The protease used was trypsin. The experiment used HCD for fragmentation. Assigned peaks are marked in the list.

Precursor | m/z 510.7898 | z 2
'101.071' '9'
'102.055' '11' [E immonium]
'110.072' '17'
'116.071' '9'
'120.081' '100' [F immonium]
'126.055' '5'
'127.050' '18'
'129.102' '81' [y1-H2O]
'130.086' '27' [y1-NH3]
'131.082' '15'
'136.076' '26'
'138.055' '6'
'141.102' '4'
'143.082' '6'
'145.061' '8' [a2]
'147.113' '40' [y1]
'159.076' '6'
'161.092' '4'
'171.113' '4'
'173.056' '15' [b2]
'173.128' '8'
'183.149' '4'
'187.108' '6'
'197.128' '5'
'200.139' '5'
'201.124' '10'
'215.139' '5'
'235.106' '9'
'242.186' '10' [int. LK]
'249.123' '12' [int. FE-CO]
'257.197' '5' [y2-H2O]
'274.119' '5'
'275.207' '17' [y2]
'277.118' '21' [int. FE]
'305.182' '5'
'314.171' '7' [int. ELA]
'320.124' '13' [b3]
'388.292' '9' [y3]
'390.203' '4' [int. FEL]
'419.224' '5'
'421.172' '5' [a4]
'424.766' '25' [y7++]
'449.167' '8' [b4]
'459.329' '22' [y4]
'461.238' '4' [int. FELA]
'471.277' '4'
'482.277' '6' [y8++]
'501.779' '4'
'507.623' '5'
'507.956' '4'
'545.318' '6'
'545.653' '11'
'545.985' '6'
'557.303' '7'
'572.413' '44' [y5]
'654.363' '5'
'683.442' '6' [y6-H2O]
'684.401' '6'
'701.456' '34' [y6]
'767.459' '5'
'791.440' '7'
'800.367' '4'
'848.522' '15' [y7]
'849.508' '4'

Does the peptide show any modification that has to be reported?
No modification to report.

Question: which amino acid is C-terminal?
Lysine [K].

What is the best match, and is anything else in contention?
1. GDFELALKK (99%)

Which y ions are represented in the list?
y1, y2, y3, y4, y5, y6, y7 and y8.

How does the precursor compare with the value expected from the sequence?
The m/z calculates to 510.7898, so the error is -0.1 ppm.